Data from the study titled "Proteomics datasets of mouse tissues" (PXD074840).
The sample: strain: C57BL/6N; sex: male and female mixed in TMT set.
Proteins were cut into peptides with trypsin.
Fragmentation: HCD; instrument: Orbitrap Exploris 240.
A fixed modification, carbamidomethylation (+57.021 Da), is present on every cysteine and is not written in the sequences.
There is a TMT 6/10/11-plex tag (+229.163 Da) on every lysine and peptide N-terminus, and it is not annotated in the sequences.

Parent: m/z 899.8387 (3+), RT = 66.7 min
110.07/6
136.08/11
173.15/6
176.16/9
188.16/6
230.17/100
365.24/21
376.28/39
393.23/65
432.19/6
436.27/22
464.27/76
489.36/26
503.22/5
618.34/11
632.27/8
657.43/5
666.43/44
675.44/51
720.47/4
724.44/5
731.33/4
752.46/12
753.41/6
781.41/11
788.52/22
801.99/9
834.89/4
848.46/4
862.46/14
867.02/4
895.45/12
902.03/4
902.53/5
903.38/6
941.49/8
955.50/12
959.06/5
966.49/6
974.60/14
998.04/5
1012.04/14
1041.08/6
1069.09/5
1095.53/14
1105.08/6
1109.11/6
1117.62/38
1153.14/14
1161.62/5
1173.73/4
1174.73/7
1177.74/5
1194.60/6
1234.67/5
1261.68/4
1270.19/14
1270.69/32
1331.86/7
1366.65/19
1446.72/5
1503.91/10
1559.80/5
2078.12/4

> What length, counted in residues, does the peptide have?
17 residues.

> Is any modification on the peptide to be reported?
No, none to report.

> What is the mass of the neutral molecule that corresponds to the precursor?
That works out to 2696.494 Da: (m/z − 1.00728) × 3.

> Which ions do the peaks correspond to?
immonium Y 136.08, tag ion 230.17, a1 365.24, y1 376.28, b1 393.23, int(PGYN) 432.19, a2 436.27, b2 464.27, y2 489.36, int(PGYNA) 503.22, b4 618.34, int(PGYNAE) 632.27, y3-18 657.43, y6^2 666.43, y3 675.44, y8^2 752.46, a5 753.41, b5 781.41, y4 788.52, y9^2 801.99, b12^2 862.46, b6 895.45, y11^2 902.03, y11^2 iso1 902.53, b13^2 955.50, y12^2 959.06, b7 966.49, y5 974.60, b14^2 1012.04, y14^2 1069.09, b8 1095.53, b15^2 1105.08, y15-17^2 1109.11, y15^2 1117.62, y16^2 1153.14, b16^2 1161.62, b9 1194.60, y6 1331.86, b11 1366.65, y8 1503.91

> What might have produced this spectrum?
YAPGYNAEVGDKWIWLK
Confidence: 99%